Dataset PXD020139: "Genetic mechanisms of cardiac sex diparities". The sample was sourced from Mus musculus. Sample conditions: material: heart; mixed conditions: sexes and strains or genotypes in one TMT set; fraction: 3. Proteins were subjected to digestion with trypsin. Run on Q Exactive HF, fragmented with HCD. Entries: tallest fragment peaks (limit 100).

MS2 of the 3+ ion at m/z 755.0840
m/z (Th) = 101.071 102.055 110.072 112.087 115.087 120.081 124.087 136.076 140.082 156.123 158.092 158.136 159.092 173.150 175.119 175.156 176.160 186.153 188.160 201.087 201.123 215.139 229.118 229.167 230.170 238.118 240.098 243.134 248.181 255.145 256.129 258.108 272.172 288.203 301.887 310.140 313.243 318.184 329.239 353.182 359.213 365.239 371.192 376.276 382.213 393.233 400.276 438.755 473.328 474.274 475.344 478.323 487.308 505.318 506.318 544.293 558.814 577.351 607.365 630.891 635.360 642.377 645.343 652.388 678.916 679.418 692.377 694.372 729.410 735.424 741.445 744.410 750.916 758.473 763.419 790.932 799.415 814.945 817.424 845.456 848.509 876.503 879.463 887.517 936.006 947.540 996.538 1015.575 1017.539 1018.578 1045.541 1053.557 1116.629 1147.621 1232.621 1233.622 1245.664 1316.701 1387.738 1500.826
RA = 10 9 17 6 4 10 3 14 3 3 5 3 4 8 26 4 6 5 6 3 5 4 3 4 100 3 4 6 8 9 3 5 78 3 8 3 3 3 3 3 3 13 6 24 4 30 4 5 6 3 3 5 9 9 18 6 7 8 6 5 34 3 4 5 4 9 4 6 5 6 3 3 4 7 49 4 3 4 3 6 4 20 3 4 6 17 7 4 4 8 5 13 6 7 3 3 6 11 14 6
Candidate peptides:
1) (+229.16)-YLEQLAAETQEK(+229.16)EPR (99%)
Modifications: a TMT 6/10/11-plex tag on the N-terminus and a TMT 6/10/11-plex tag on K12; Chemical formula: C94[13C]8H165N23[15N]2O32; Calculated monoisotopic mass: 2262.2262 Da; Precursor error: +1.8 ppm; Share of listed intensity explained: 68%; Cleavages seen: 13 of 14; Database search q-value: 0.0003; Taxon: Mus musculus; Measured neutral mass: 2262.230 Da
Labelled peaks: 101.071 immonium Q, 102.055 immonium E, 112.087 immonium R-NH3, 136.076 immonium Y, 158.092 y1-NH3, 175.119 y1, 201.087 int. AE, 215.139 int. LE-CO, 230.170 tag ion, 240.098 int. EQ-H2O, 243.134 int. LE, 255.145 y2-NH3, 258.108 int. EQ, 272.172 y2, 353.182 int. LEQ-H2O, 365.239 a1, 371.192 int. LEQ, 393.233 b1, 478.323 a2, 487.308 int. EK(+229.16), 506.318 b2, 558.814 y7^2+, 607.365 a3, 635.360 b3, 694.372 y10^2+, 735.424 a4, 741.445 y4-NH3, 744.410 int. QEK(+229.16)E, 750.916 y11^2+, 758.473 y4, 763.419 b4, 814.945 y12^2+, 848.509 a5, 876.503 b5, 879.463 y13^2+, 887.517 y5, 936.006 y14^2+, 947.540 b6, 996.538 b13^2+, 1015.575 y6, 1018.578 b7, 1116.629 y7, 1147.621 b8, 1245.664 y8, 1316.701 y9, 1387.738 y10, 1500.826 y11